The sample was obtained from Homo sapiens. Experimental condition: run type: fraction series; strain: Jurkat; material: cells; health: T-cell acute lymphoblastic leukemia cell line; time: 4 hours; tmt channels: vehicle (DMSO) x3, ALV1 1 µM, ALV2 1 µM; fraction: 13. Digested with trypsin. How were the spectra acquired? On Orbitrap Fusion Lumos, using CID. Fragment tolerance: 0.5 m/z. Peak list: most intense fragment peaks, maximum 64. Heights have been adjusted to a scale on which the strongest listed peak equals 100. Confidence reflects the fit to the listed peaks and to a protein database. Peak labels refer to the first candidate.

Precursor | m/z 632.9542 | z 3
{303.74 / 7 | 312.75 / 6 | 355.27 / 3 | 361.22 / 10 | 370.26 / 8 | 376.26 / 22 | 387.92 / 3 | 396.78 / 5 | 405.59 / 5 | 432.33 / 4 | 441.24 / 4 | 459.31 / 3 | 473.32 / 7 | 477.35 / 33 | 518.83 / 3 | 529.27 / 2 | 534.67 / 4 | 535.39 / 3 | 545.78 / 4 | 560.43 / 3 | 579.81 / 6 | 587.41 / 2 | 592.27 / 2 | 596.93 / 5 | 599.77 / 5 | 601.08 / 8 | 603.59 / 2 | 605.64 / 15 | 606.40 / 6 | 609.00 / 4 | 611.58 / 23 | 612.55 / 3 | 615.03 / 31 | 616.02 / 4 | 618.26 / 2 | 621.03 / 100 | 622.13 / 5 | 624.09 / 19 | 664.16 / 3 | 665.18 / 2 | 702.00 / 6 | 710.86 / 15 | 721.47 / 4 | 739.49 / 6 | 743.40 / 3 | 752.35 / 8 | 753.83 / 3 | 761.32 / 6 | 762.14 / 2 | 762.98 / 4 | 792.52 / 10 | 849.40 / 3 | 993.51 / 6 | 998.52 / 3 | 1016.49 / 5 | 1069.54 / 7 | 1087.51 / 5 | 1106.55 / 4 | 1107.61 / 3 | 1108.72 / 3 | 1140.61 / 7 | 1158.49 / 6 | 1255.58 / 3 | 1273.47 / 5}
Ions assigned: y1 (376.26) | y2 (477.35) | y3 2+ (312.75) | y4 (739.49) | y4 2+ (370.26) | y6 2+ (441.24) | y9 2+ (624.09) | y11 2+ (762.98) | b8 (1016.49) | b9 (1087.51) | b10 (1158.49) | b10 2+ (579.81) | b11 (1273.47) | b12 2+ (710.86) | b13 2+ (761.32) | y2-H2O (459.31) | y4-H2O (721.47) | y4-H2O 2+ (361.22) | y5-H2O (792.52) | y9-H2O 2+ (615.03) | b13-H2O 2+ (752.35)
Call: EDQYDHLDAADM(ox)TK(tmt)
Chance of being right: 99%
Modified residues: oxidation on M12 and a TMT 6/10/11-plex tag on K14
Elemental formula: C76[13C]4H122N19[15N]O31S
Theoretical neutral mass: 1895.8410 Da
Precursor mass error: -0.1 ppm
Intensity explained: 42%
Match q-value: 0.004
Order taken from the database: E1-Q3, Y4-D5, H6-D8